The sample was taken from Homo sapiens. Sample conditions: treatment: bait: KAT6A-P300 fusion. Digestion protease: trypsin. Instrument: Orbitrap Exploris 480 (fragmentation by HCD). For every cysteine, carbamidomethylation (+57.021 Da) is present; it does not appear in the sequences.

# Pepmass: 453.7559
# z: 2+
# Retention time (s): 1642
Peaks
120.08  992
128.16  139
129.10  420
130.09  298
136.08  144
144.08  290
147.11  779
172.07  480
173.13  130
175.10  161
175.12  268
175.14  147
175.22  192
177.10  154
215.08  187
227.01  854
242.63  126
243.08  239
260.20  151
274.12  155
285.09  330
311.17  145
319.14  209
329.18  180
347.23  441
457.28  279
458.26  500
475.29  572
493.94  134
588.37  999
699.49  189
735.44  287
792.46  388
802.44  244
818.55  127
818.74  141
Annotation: 147.11: y1 +K, 260.20: y2 +L, 347.23: y3 +S, 475.29: y4 +Q, 588.37: y5 +I, 735.44: y6 +F, 792.46: y7 +G, 172.07: b2 +NG, 319.14: b3 +F, 129.10: y1-H2O, 130.09: y1-NH3, 457.28: y4-H2O, 458.26: y4-NH3, 144.08: a2, 311.17: int(IQS-H2O), 329.18: int(IQS), 120.08: imm. F
Likeliest peptide: NGFIQSLK
Chance of being right: 0.99
Also possible: n/a
Formula: C41H67N11O12; Error: +0.2 ppm; Share of listed intensity explained: 65%; Bond coverage: 7 of 7; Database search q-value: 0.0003; Protein: Immunoglobulin G-binding protein A (spa, P38507); Species: Staphylococcus aureus; Order taken from the database: none